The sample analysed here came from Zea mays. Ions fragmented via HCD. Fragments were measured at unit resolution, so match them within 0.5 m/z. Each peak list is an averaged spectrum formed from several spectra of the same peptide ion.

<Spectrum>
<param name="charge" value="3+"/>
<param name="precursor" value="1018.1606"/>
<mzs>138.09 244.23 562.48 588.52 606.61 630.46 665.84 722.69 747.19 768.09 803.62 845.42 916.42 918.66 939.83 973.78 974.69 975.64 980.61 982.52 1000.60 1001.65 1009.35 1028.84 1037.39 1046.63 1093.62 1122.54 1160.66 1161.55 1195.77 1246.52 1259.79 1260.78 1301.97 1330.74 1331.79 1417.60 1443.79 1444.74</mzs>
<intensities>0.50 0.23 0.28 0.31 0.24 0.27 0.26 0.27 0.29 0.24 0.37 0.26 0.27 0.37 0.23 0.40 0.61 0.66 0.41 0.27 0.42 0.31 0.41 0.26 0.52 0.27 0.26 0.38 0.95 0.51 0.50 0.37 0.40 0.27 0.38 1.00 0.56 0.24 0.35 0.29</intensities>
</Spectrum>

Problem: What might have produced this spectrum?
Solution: AM[Oxidation]SQQTM[Oxidation]GILSNSEVIAVNQDSQGAQGKK
Probability correct: 99%
Other candidates: none close

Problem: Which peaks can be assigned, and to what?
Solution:
562.48  b5
588.52  y6
630.46  y12 2+
722.69  y14 2+
747.19  b14-H2O 2+
803.62  y8
918.66  y9
939.83  y27-H2O 3+
980.61  b9 or y19 2+
1037.39  y20 2+
1046.63  y10
1093.62  b10
1122.54  y22 2+
1160.66  y11
1161.55  y11 isotope
1195.77  y23 2+
1246.52  y24 2+
1259.79  y12
1260.78  y12 isotope
1330.74  y13
1331.79  y13 isotope
1417.60  y27 2+
1443.79  y14
1444.74  y14 isotope

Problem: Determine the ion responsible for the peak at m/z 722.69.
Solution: At m/z 722.69 the ion is y14 2+, which denotes the last 14 residues (IAVNQDSQGAQGKK), charge 2+.

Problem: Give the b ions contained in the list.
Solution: b5 and b10.